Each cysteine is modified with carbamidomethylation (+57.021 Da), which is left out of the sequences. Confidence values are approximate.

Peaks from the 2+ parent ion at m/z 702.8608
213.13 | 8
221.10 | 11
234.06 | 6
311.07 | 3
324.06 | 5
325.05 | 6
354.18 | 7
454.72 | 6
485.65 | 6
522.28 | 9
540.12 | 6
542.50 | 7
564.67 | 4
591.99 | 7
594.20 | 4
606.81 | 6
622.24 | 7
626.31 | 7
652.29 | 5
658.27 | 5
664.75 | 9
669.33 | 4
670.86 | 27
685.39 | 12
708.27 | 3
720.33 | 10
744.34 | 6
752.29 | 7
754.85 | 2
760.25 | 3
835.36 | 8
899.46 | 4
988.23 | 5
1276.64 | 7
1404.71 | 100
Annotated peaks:
p: 1404.71
p-CH4SO^2+: 670.86
b6: 685.39
y8: 720.33
y9: 835.36
y13: 1276.64
y10-CH4SO: 899.46
Assignment: KAELKDM[Oxidation]GPSGAGK
Confidence: uncertain
Alternative assignments: n/a
Observed mass: 1403.707 Da

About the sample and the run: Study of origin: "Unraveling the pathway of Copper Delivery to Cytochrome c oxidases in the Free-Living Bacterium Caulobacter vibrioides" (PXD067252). Derived from Caulobacter vibrioides NA1000. Conditions of this sample: strain: NA1000; material: whole cells. Digestion: trypsin. Instrument | timsTOF Pro.